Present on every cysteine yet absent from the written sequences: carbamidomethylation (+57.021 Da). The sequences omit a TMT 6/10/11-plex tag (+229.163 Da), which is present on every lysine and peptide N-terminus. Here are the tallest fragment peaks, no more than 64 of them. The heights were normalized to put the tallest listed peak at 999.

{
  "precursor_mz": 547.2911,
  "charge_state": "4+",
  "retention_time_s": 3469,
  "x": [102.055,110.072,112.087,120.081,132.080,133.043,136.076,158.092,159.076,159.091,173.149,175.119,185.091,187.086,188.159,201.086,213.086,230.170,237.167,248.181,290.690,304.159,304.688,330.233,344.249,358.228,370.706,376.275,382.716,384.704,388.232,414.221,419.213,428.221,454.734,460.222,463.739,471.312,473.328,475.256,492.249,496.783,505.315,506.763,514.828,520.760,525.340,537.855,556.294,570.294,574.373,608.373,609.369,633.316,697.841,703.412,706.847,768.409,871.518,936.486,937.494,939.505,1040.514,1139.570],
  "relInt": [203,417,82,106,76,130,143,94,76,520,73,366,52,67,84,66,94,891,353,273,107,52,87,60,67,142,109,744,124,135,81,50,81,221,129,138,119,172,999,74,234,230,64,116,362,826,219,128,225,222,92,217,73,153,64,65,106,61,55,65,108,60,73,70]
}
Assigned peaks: 376.275 = y1 +K | 473.328 = y2 +P | 237.167 = y2^2 | 574.373 = y3 +T | 703.412 = y4 +E | 358.228 = b1 +Q | 471.312 = b2 +I | 608.373 = b3 +H | 304.688 = b3^2 | 384.704 = b4^2 +C | 428.221 = b5^2 +S | 463.739 = b6^2 +A | 492.249 = b7^2 +G | 1040.514 = b8 +G | 520.760 = b8^2 | 570.294 = b9^2 +V | 706.847 = b11^2 +WS | 419.213 = b5-18^2 | 454.734 = b6-18^2 | 697.841 = b11-18^2 | 330.233 = a1 | 159.076 = internal-SA | 201.086 = internal-AE | 102.055 = imm E | 110.072 = imm H | 133.043 = imm C(cam) | 159.091 = imm W | 230.170 = whole tag
Shortlist:
- QIHCSAGGVWSAETPK - 99%
Molecular formula: C90[13C]8H154N24[15N]2O28S
Monoisotopic mass: 2185.1356 Da
Error: -0.1 ppm
Protein: Complement factor H (CFH, Q28085)
Protein positions: 189-204
Observed mass: 2185.135 Da
Stretches of unproven order: W10-S11

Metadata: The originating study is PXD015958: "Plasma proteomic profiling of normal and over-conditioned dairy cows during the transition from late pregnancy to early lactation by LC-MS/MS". organism=Bos taurus. The study asks how the plasma proteome of dairy cows changes during the transition from late pregnancy to early lactation, and whether it differs between over-conditioned (high body condition score) and normal cows. Plasma from 5 cows per group at days -49, +7 and +21 relative to calving was measured by TMT 10plex quantitative proteomics, with a pooled internal standard in each plex. Sample details: strain: Holstein; material: blood plasma. Digestion enzyme: trypsin. Tandem mass spectra were obtained on Q Exactive Plus.